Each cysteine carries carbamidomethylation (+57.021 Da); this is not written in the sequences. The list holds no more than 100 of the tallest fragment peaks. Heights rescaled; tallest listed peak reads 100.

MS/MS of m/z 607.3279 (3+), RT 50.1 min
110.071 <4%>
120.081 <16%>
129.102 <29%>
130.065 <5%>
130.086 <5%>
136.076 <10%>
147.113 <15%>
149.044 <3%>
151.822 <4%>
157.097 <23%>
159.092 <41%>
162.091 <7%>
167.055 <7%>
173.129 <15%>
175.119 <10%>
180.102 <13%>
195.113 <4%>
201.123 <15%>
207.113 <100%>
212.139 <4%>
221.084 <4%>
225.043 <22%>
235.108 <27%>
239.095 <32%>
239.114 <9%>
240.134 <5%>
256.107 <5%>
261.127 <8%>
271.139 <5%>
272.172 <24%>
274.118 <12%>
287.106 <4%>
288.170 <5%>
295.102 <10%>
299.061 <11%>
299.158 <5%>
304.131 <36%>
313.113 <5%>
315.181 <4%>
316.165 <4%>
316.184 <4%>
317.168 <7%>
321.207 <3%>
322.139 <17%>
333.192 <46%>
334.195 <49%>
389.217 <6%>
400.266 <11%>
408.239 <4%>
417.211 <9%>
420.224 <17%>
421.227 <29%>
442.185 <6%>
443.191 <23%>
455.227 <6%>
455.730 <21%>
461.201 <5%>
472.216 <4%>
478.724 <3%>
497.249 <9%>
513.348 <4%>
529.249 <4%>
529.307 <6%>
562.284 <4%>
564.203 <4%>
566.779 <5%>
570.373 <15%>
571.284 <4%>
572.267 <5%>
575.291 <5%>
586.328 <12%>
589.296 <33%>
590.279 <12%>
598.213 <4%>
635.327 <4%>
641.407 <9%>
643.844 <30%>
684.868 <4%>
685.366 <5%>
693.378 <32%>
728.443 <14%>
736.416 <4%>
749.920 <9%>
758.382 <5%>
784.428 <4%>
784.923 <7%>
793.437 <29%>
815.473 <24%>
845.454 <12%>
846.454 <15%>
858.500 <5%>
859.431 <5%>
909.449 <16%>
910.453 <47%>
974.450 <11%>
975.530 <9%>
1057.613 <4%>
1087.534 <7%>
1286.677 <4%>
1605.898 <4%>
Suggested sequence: SFSLVDNK(gg)SSAGLKPR, probability 99%
Mods: a diglycine remnant of ubiquitin on K8; Molecular formula: C78H130N24O26; Monoisotopic mass: 1818.9588 Da; Precursor error: +1.7 ppm; Bonds covered: 14 of 15; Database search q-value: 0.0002; Protein: Eukaryotic translation initiation factor 3 subunit D (A0A0F7SMQ5); Location: 97-112
What each peak is: y1 at 175.119; y2 at 272.172; y3 at 400.266; y4 at 513.348; y5 at 570.373; y6 at 641.407; y6^2 at 321.207; y7 at 728.443; y8 at 815.473; y8^2 at 408.239; y9 at 1057.613; y9^2 at 529.307; y10^2 at 586.328; y11 at 1286.677; y11^2 at 643.844; y12^2 at 693.378; y13^2 at 749.920; y14^2 at 793.437; b2 at 235.108; b3 at 322.139; b10^2 at 590.279; y11-NH3^2 at 635.327; y12-NH3^2 at 684.868; y14-H2O^2 at 784.428; y14-NH3^2 at 784.923; b3-H2O at 304.131; b4-H2O at 417.211; a2 at 207.113; int(DNK(gg)) at 472.216; int(VDNK(gg)) at 571.284; F immonium at 120.081; y12-NH3^2+i at 685.366

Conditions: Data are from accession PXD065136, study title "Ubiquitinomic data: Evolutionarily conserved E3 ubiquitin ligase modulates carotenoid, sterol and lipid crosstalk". Derived from Phaffia rhodozyma. Sample details: strain: CBS 6938; genotype: wild type; material: cells; time: 12 h culture; extract: K-ε-GG ubiquitin remnant peptide enrichment. Proteolysis: trypsin. Acquired on Q Exactive HF-X with HCD.